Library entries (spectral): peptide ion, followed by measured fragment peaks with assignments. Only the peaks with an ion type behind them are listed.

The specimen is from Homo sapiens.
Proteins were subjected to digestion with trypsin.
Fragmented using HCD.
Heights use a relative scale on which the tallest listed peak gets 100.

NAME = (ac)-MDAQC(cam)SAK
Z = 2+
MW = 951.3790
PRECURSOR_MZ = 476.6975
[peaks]
1) Mz:101.072 height:9 label:imm Q
2) Mz:104.053 height:60 label:imm M
3) Mz:129.102 height:10 label:y1-H2O
4) Mz:130.086 height:3 label:y1-NH3
5) Mz:141.065 height:3 label:internal SA-H2O
6) Mz:146.063 height:70 label:a1
7) Mz:147.113 height:13 label:y1
8) Mz:159.076 height:21 label:internal SA
9) Mz:174.058 height:57 label:b1
10) Mz:201.123 height:2 label:y2-NH3
11) Mz:218.150 height:5 label:y2
12) Mz:289.085 height:23 label:b2
13) Mz:305.182 height:17 label:y3
14) Mz:315.130 height:5 label:internal DAQ
15) Mz:332.124 height:4 label:a3
16) Mz:360.125 height:3 label:b3
17) Mz:465.212 height:30 label:y4
18) Mz:575.263 height:4 label:y5-H2O
19) Mz:576.246 height:14 label:y5-NH3
20) Mz:593.271 height:26 label:y5
21) Mz:664.309 height:32 label:y6
22) Mz:761.322 height:5 label:y7-H2O
23) Mz:762.309 height:10 label:y7-NH3
24) Mz:779.335 height:100 label:y7
Confidence: confident

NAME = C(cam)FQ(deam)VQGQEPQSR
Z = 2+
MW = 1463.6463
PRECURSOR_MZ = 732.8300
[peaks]
1) Mz:175.118 height:8 label:y1
2) Mz:262.149 height:6 label:y2
3) Mz:419.137 height:11 label:b3-H2O
4) Mz:437.148 height:64 label:b3
5) Mz:470.233 height:6 label:y4-NH3
6) Mz:487.262 height:46 label:y4
7) Mz:536.216 height:24 label:b4
8) Mz:616.304 height:24 label:y5
9) Mz:744.362 height:9 label:y6
10) Mz:801.384 height:100 label:y7
11) Mz:912.416 height:20 label:y8-NH3
12) Mz:929.441 height:94 label:y8
13) Mz:1028.506 height:66 label:y9
Confidence: confident

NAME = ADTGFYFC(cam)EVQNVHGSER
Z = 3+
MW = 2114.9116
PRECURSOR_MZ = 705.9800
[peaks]
1) Mz:101.071 height:8 label:imm Q
2) Mz:102.055 height:6 label:imm E
3) Mz:110.071 height:37 label:imm H
4) Mz:120.081 height:100 label:imm F
5) Mz:136.076 height:70 label:imm Y
6) Mz:159.076 height:19 label:a2
7) Mz:175.118 height:23 label:y1
8) Mz:187.071 height:12 label:b2
9) Mz:199.070 height:5 label:internal DT-H2O
10) Mz:205.097 height:6 label:internal GF
11) Mz:217.080 height:5 label:internal DT
12) Mz:228.134 height:6 label:internal VQ
13) Mz:283.144 height:17 label:internal FY-CO
14) Mz:290.080 height:14 label:internal C(cam)E
15) Mz:306.146 height:5 label:internal TGF
16) Mz:311.137 height:14 label:internal FY
17) Mz:327.129 height:6 label:b4-H2O
18) Mz:448.212 height:30 label:y4
19) Mz:513.260 height:8 label:y9^2+
20) Mz:585.272 height:41 label:y5
21) Mz:657.790 height:15 label:y11^2+
22) Mz:684.341 height:16 label:y6
23) Mz:722.811 height:5 label:y12-NH3^2+
24) Mz:731.331 height:27 label:y12^2+
25) Mz:798.384 height:24 label:y7
26) Mz:812.858 height:17 label:y13^2+
27) Mz:926.436 height:27 label:y8
28) Mz:1025.510 height:5 label:y9
Confidence: confident

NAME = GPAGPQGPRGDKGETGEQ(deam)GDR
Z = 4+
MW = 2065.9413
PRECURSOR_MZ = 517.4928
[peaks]
1) Mz:155.081 height:77 label:b2
2) Mz:159.076 height:11 label:internal TG
3) Mz:169.097 height:5 label:internal PA
4) Mz:175.119 height:50 label:y1
5) Mz:187.071 height:4 label:internal GE
6) Mz:198.124 height:4 label:a3
7) Mz:208.107 height:4 label:b3-H2O
8) Mz:226.118 height:30 label:b3
9) Mz:283.140 height:12 label:b4
10) Mz:347.165 height:23 label:y3
11) Mz:476.213 height:15 label:y4
12) Mz:503.236 height:20 label:y20^4+
13) Mz:503.486 height:19 label:y20^4+ isotope
14) Mz:595.609 height:60 label:y17^3+
15) Mz:605.253 height:5 label:y5
16) Mz:611.328 height:5 label:internal PRGDKG
17) Mz:614.617 height:100 label:y18^3+
18) Mz:638.296 height:97 label:y19^3+
19) Mz:662.273 height:39 label:y6
20) Mz:751.847 height:4 label:y14^2+
21) Mz:752.352 height:5 label:y14^2+ isotope
22) Mz:763.322 height:33 label:y7
23) Mz:780.356 height:52 label:y15^2+
24) Mz:835.872 height:4 label:y16-NH3^2+
25) Mz:844.386 height:16 label:y16^2+
26) Mz:949.382 height:17 label:y9
Confidence: confident